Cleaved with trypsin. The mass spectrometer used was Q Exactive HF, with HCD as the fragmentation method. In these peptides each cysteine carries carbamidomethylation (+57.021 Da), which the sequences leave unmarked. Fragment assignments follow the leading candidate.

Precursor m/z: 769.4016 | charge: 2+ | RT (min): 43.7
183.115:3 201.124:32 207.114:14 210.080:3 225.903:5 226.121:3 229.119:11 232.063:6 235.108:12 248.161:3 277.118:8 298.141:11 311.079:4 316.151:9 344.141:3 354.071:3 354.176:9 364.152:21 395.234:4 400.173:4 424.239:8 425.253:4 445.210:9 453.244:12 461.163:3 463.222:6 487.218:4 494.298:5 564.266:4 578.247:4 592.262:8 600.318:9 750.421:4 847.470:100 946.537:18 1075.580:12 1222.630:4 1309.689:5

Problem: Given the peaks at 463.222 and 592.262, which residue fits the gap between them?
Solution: A difference of 129.040 is observed; it matches glutamate (E), residue mass 129.043.

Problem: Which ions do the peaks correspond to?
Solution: y2 +TK at 248.161 | y3 +F at 395.234 | y4 +V at 494.298 | y7 +GAQ at 750.421 | y8 +P at 847.470 | y8(2+) at 424.239 | y9 +V at 946.537 | y10 +E at 1075.580 | y12 +SF at 1309.689 | b2 +DI at 229.119 | b3 +S at 316.151 | b4 +F at 463.222 | b5 +E at 592.262 | b3-18 at 298.141 | b4-18 at 445.210 | a2 at 201.124 | a5 at 564.266 | internal-SF-28 at 207.114 | internal-PGA at 226.121 | internal-SF at 235.108 | internal-FE at 277.118 | internal-PGAQ at 354.176 | internal-SFE at 364.152 | internal-PGAQV at 453.244 | internal-PGAQVF at 600.318

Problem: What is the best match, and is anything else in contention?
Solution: DISFEVPGAQVFTK, probability 99%

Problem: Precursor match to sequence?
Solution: Error in ppm: +4.1 (calculated m/z 769.3985).

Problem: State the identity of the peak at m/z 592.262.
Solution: m/z 592.262, ion b5, the first 5 residues (DISFE), charge 1+.

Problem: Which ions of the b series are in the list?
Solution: b2, b3, b4 and b5.